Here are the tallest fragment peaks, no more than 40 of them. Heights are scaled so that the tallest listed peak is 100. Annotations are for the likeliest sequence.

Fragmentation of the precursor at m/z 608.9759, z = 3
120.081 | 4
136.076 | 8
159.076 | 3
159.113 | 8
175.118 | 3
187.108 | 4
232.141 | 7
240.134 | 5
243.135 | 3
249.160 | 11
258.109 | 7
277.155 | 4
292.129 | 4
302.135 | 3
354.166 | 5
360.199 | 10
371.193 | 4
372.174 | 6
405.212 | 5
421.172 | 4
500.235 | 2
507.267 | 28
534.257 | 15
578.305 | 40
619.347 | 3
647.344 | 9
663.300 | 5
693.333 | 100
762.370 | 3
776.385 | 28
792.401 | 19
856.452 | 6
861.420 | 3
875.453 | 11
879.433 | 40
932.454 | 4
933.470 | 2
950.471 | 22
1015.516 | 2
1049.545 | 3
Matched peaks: 175.118 y1 +R, 232.141 y2 +G, 360.199 y3 +Q, 507.267 y4 +F, 578.305 y5 +A, 693.333 y6 +D, 792.401 y7 +V, 879.433 y8 +S, 950.471 y9 +A, 1049.545 y10 +V, 277.155 b2 +LY, 405.212 b3 +Q, 534.257 b4 +E, 647.344 b5 +I, 776.385 b6 +E, 875.453 b7 +V, 861.420 y8-H2O, 932.454 y9-H2O, 1015.516 b9-H2O, 249.160 a2, 619.347 a5, 159.076 internal AS, 159.113 internal SV-CO, 187.108 internal SV, 243.135 internal EI, 258.109 internal QE, 292.129 internal YQ, 302.135 internal SVD, 354.166 internal EIE-H2O, 371.193 internal QEI, 372.174 internal EIE, 421.172 internal YQE, 500.235 internal QEIE, 120.081 imm. F, 136.076 imm. Y
Proposed peptide: LYQEIEVASVDAFQGR
Estimated confidence: 0.99
Not ruled out: n/a
Formula: C81H125N21O27; Calculated monoisotopic mass: 1823.9054 Da; Cleavages seen: 14 of 15; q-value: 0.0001; Measured neutral mass: 1823.906 Da

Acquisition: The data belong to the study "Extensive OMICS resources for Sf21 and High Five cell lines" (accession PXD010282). Species in the dataset: Spodoptera frugiperda and Trichoplusia ni. Experimental condition: strain: High Five; material: cells; extract: tryptic peptides, high pH reversed-phase prefractionated; method: MaxQuant Andromeda peak list, HCD FTMS. The digesting enzyme was trypsin. The software merged each recognised isotope cluster into one peak at charge 1.